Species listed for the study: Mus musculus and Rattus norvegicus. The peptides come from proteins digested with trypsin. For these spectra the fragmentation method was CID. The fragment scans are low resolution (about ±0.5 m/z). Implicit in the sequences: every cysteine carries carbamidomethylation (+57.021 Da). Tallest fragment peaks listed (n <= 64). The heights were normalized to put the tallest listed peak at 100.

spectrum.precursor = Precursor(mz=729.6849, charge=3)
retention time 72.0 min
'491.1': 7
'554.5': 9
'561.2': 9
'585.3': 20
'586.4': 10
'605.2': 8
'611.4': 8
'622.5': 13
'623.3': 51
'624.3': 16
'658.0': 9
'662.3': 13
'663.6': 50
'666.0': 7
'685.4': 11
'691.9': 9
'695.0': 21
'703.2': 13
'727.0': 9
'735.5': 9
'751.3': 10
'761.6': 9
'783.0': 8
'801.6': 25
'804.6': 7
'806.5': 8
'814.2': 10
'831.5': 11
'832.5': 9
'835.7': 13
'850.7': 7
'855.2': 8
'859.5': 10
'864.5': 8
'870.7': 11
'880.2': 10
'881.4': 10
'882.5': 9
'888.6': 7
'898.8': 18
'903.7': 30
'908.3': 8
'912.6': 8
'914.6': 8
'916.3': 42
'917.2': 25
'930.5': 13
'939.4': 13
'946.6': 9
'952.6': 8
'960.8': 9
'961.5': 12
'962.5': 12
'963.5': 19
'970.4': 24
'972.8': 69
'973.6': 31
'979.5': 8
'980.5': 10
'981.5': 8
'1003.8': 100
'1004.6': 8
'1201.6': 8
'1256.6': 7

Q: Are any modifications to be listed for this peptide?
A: No.

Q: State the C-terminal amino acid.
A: Y, tyrosine.

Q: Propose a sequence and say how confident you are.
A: TFDPTTAFVVEDLKPNTEY
Conf.: almost certain, 99%

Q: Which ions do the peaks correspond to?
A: 491.1 b9++, 605.2 y5-H2O or b11++, 623.3 y5, 624.3 y5 13C, 662.3 b12++, 751.3 y6, 783.0 b14++, 804.6 y14-H2O++, 831.5 b15++, 864.5 y7, 888.6 b16++, 912.6 y16++, 979.5 y8, 980.5 b9, 1003.8 b18++

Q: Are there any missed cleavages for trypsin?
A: Count: 0.

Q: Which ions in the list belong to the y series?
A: y5, y6, y7, y8 and y16.

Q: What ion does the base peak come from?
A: m/z 1003.8 is assigned as b18++, that is, the first 18 residues (TFDPTTAFVVEDLKPNTE), charge 2+.